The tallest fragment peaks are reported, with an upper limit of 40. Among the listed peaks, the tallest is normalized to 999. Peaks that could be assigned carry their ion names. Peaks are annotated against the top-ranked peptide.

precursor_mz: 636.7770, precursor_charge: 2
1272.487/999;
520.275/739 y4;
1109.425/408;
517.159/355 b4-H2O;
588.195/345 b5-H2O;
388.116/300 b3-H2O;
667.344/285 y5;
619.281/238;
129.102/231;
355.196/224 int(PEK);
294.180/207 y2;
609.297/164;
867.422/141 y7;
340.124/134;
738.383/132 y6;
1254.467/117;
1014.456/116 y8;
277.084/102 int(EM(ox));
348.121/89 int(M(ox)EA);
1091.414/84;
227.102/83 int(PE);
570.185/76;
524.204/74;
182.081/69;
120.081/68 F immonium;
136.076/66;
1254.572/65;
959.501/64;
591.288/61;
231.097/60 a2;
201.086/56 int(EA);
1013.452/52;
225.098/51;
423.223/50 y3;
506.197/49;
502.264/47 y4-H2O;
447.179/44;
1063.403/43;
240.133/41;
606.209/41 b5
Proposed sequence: EEM(ox)EAFPEKF (almost certain, 99%)
Molecular formula: C57H81N11O20S
Bonds covered: 7 of 9
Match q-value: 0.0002
Protein: Proteasome assembly chaperone 4 (PSMG4, Q5JS54)
Position in protein: 114-123
Taxon: Homo sapiens
Observed mass: 1271.539 Da
Residues whose order the peaks leave open: K9-F10

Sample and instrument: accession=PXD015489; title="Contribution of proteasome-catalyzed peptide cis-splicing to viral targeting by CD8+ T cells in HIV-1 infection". Sample source (organism): Homo sapiens. The sample: strain: C8166; material: T cell line cells; treatment: HIV-1 IIIB infection; extract: HLA class I-bound peptides (W6/32 immunoprecipitation). Was there a digestion step? No, the peptides were measured without protease treatment. Data were collected on Orbitrap Fusion Lumos.